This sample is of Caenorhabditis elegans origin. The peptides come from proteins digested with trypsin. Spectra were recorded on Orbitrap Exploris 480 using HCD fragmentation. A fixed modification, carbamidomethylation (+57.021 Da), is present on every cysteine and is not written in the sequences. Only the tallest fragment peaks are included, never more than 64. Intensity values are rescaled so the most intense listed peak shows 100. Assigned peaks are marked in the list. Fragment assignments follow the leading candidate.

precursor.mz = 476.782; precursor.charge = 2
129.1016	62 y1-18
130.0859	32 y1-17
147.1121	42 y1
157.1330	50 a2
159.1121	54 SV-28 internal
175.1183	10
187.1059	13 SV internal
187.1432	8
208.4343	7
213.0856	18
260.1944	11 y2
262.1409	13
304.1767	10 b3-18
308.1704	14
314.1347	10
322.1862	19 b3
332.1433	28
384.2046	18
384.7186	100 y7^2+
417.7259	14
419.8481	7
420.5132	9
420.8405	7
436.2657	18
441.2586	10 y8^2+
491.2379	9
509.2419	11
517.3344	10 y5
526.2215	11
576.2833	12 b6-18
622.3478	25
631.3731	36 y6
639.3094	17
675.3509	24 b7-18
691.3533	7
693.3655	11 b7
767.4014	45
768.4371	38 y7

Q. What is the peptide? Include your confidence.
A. AIHNASVIK
Confidence: 0.99

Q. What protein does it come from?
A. C2H2-type domain-containing protein (CELE_Y79H2A.3, Q9U1R8), residues 1119 to 1127.

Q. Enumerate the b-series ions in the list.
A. b3 and b7.

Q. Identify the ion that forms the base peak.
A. m/z 384.7186 corresponds to y7^2+, i.e. the last 7 residues (HNASVIK), charge 2+.